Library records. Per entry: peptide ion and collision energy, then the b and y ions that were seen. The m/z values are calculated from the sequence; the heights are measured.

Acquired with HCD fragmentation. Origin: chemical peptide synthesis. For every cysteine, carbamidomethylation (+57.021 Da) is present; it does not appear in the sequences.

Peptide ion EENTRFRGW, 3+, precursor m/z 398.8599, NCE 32
205.097	83	y1
262.119	104	y2
361.198	167	y5(2+)
411.722	500	y6(2+)
418.220	98	y3
468.744	999	y7(2+)
495.741	22	b8(2+)
533.265	408	y8(2+)
565.288	356	y4

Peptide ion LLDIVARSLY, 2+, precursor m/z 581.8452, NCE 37
182.081	54	y1
227.175	188	b2
295.165	10	y2
342.202	332	b3
382.197	6	y3
455.286	16	b4
538.298	61	y4
609.336	286	y5
708.404	534	y6
781.493	21	b7
821.488	363	y7
868.525	48	b8
936.515	999	y8
981.609	21	b9
1049.599	158	y9

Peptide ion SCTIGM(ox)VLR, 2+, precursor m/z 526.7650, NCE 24
175.119	102	y1
248.070	612	b2
288.203	63	y2
349.118	231	b3
387.271	40	y3
403.234	53	y7(2+)
462.202	40	b4
483.249	136	y8(2+)
534.307	196	y4
591.328	750	y5
704.412	419	y6
765.327	25	b7
805.460	999	y7

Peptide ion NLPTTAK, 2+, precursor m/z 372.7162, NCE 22
147.113	557	y1
228.134	464	b2
517.298	999	y5
598.320	92	b6

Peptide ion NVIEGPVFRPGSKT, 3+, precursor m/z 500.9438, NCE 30
120.066	169	y1
214.119	610	b2
248.160	44	y2
327.203	132	b3
396.722	15	y7(2+)
446.256	18	y8(2+)
456.245	15	b4
489.267	173	y5
494.782	355	y9(2+)
523.293	999	y10(2+)
587.814	594	y11(2+)
627.336	37	b12(2+)
644.356	720	y12(2+)
645.368	256	y6
691.383	15	b13(2+)
693.891	11	y13(2+)
792.436	272	y7
891.505	70	y8
988.557	91	y9
1045.579	301	y10
1174.621	67	y11

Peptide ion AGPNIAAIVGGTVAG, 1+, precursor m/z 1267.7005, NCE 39
226.119	99	b3
340.162	772	b4
453.246	999	b5
524.283	690	b6
595.320	756	b7
708.404	163	b8

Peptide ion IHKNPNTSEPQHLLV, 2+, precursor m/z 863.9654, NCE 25
251.150	345	b2
379.245	145	b3
481.313	73	y4
493.288	299	b4
623.812	36	b11(2+)
692.342	330	b12(2+)
706.425	189	y6
738.894	289	y13(2+)
748.884	810	b13(2+)
805.426	999	b14(2+)
805.432	999	b7
807.423	206	y14(2+)
835.467	53	y7
922.499	52	y8
1021.506	187	b9
1234.643	291	y11
1246.617	92	b11
1348.686	197	y12
1476.781	80	y13